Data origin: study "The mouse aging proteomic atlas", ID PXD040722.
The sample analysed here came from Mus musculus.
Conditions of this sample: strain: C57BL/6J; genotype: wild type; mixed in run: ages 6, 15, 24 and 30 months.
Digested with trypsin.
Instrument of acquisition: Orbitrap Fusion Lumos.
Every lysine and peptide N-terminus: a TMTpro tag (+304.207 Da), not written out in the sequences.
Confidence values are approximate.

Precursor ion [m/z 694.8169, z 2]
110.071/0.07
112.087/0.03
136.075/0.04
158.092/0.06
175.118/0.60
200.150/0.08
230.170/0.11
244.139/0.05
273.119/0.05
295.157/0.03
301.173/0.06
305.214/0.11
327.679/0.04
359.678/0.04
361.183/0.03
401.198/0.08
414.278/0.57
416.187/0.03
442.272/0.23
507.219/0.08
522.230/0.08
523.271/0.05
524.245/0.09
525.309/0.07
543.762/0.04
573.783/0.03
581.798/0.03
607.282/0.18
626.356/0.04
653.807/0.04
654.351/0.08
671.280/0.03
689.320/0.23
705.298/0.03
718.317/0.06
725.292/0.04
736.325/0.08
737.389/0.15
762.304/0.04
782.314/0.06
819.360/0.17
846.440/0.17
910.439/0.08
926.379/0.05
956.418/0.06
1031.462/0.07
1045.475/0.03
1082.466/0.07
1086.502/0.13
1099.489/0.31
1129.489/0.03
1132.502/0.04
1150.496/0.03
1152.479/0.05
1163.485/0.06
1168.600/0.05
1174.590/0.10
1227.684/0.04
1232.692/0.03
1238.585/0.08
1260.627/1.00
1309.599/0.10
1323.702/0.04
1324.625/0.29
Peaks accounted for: 175.118 is y_1 +R; 361.183 is y_3 +AD; 524.245 is y_4 +Y; 671.280 is y_5 +M[Oxidation]; 442.272 is b_1 +H; 1099.489 is b_6; 158.092 is y_1-NH3; 273.119 is y_2-NH3; 507.219 is y_4-NH3; 607.282 is y_5-CH4SO; 736.325 is y_6-CH4SO; 782.314 is y_6-H2O; 525.309 is b_2-CH4SO; 654.351 is b_3-CH4SO; 414.278 is a_1; 110.071 is immonium H; 112.087 is immonium R-NH3; 136.075 is immonium Y; 305.214 is whole tag
Best candidate: HM[Oxidation]EM[Oxidation]YADR, 0.99
Calculated monoisotopic mass: 1387.6185 Da | Intensity explained: 40% | Backbone bonds with an ion: 6 of 7 | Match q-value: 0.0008 | Protein match: Acetyl-CoA carboxylase 1 (Acaca, Q5SWU9) | Location: 2103-2110 | Stretches of unproven order: M2-E3